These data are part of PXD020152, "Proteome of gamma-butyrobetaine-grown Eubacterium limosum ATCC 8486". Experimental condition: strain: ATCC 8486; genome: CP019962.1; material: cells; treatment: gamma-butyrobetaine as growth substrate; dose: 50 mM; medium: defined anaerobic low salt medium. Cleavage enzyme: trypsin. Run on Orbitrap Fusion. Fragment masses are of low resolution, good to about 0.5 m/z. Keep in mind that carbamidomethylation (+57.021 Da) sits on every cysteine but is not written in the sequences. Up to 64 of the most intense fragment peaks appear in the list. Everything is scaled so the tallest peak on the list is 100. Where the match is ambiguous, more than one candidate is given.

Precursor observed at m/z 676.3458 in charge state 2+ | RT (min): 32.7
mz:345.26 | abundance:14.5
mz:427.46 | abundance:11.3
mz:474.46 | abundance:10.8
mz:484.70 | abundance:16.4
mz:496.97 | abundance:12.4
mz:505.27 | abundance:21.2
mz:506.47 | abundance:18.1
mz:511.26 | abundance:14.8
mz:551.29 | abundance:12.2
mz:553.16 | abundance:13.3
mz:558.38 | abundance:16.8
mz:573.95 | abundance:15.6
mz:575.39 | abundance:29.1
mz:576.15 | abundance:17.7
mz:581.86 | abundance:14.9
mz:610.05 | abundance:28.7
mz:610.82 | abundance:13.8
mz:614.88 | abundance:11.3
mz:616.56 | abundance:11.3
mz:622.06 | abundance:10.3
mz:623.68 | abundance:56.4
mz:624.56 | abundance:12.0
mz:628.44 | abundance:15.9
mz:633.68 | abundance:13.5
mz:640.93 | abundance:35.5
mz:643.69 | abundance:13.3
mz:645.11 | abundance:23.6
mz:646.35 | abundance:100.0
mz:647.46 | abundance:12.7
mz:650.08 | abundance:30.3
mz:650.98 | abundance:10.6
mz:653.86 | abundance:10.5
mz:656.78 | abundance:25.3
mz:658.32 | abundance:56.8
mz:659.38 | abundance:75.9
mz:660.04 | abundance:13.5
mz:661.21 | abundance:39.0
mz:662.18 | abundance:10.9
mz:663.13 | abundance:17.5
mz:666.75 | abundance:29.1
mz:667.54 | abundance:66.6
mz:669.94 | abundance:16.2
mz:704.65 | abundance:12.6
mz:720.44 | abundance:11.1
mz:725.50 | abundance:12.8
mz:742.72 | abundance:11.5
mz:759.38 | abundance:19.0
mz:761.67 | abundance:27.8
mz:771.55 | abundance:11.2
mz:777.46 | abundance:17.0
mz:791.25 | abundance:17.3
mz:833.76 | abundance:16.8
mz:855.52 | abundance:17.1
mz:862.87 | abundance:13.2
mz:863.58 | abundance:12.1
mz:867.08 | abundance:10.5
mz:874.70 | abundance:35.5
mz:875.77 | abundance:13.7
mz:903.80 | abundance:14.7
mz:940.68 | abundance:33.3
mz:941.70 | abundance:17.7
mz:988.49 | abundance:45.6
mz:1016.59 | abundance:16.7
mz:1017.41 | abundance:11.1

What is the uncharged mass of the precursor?
1350.677 Da = 2 × (m/z − 1.00728).

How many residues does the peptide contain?
12 residues.

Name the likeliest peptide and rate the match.
YSLNDIATELGR
Reliability: high, 99%

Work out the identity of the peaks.
m/z 345.26: y3
m/z 474.46: y4
m/z 575.39: y5
m/z 646.35: y6
m/z 647.46: y6 13C
m/z 667.54: parent-H2O++
m/z 759.38: y7 or b7-H2O
m/z 777.46: b7
m/z 874.70: y8
m/z 875.77: y8 13C
m/z 988.49: y9